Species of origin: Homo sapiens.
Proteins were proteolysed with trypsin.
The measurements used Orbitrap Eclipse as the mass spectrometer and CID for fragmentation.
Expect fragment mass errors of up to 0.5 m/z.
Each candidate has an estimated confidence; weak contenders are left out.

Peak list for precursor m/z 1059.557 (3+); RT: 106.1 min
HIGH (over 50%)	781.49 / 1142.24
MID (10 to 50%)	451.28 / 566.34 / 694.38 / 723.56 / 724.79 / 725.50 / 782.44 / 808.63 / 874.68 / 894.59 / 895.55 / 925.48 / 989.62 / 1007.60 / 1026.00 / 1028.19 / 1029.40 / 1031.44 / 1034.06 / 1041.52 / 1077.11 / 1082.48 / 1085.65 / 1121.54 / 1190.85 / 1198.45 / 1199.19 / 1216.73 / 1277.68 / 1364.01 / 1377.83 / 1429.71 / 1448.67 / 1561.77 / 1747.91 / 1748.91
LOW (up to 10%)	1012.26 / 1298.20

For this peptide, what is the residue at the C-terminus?
That is lysine (K).

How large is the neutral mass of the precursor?
The expression (m/z − 1.00728) × 3 evaluates to 3175.649 Da.

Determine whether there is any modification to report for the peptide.
Yes. On the peptide: a TMTpro tag on the N-terminus, carbamidomethylation on C14 and a TMTpro tag on K22.

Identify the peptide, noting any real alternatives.
[+304.2071]-AFTVDSPVQQALWC[+57.0215]DFIISQDK[+304.2071]
Conf.: 0.99

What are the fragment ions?
y1: 451.28
y2: 566.34
y3: 694.38
y5: 894.59
y6: 1007.60
y9: 1429.71
y10 2+: 808.63
b4: 723.56
b6: 925.48
b8: 1121.54
b10: 1377.83
b11: 1448.67
b11 2+: 724.79
b12: 1561.77
b13: 1747.91
b13 2+: 874.68
b15 2+: 1012.26
b16 2+: 1085.65
b17 2+: 1142.24
b18 2+: 1198.45
b21 2+: 1364.01
y6-H2O: 989.62
y4 or b12 2+: 781.49
y5 isotope: 895.55
b13 isotope: 1748.91

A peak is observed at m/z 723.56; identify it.
At m/z 723.56 the ion is b4, which denotes the first 4 residues (AFTV), charge 1+.

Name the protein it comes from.
Anaphase-promoting complex subunit 1 (ANAPC1, Q9H1A4), residues 116 to 137.

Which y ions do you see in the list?
y1, y2, y3, y5, y6, y9 and y10.

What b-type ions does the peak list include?
b4, b6, b8, b10, b11, b12, b13, b15, b16, b17, b18 and b21.